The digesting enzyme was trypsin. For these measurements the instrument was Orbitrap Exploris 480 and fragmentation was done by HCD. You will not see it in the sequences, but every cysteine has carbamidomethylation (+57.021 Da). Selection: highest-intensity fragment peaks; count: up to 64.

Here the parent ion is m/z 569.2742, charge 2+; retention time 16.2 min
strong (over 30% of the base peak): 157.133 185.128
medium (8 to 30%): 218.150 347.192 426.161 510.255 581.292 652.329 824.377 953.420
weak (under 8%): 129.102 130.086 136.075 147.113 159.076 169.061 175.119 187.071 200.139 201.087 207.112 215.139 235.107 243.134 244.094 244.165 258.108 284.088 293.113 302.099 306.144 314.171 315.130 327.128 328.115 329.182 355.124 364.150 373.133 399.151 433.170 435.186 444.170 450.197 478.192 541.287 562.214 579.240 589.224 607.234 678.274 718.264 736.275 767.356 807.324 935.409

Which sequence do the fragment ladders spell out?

Neutral mass 1136.534 Da (precursor m/z 569.2742, 2+).

Series: y; read from: C-terminus; start: water plus a proton (19.018):
y1 147.113: +128.095 = K
y2 218.150: +71.037 = A
y3 347.192: +129.042 = E
y4 510.255: +163.063 = Y
y5 581.292: +71.037 = A
y6 652.329: +71.037 = A
y7 767.356: +115.027 = D
y8 824.377: +57.021 = G
y9 953.420: +129.043 = E
Step from the last y ion to MH+: 184.12 = a mass that would fit A + L/I

b series (read from the N-terminus; start 1.007, a proton):
b2 185.128: +184.121 = a mass that would fit A + L/I
b3 314.171: +129.043 = E

These singly charged ions give only part of the sequence: (184.121 Da)EGDAAYEAK.

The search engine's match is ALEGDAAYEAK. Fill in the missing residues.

The gap of 184.121 is AL, calculated 184.121.
Whole peptide: calculated 1136.535 Da, measured 1136.534.

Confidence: high
Assignments: 147.113 [y(1) +K] | 218.150 [y(2) +A] | 347.192 [y(3) +E] | 510.255 [y(4) +Y] | 581.292 [y(5) +A] | 652.329 [y(6) +A] | 767.356 [y(7) +D] | 824.377 [y(8) +G] | 953.420 [y(9) +E] | 185.128 [b(2) +AL] | 314.171 [b(3) +E] | 129.102 [y(1)-18] | 130.086 [y(1)-17] | 200.139 [y(2)-18] | 329.182 [y(3)-18] | 935.409 [y(9)-18] | 157.133 [a(2)] | 159.076 [int EG-28] | 169.061 [int EG-18] | 187.071 [int EG] | 201.087 [int EA] | 207.112 [int AY-28] | 215.139 [int LE-28] | 235.107 [int AY] | 243.134 [int LE] | 244.094 [int GDA] | 258.108 [int DAA] | 284.088 [int EGD-18] | 293.113 [int YE] | 302.099 [int EGD] | 306.144 [int AAY] | 315.130 [int GDAA] | 364.150 [int AYE] | 373.133 [int EGDA] | 435.186 [int AAYE] | 136.075 [imm(Y)]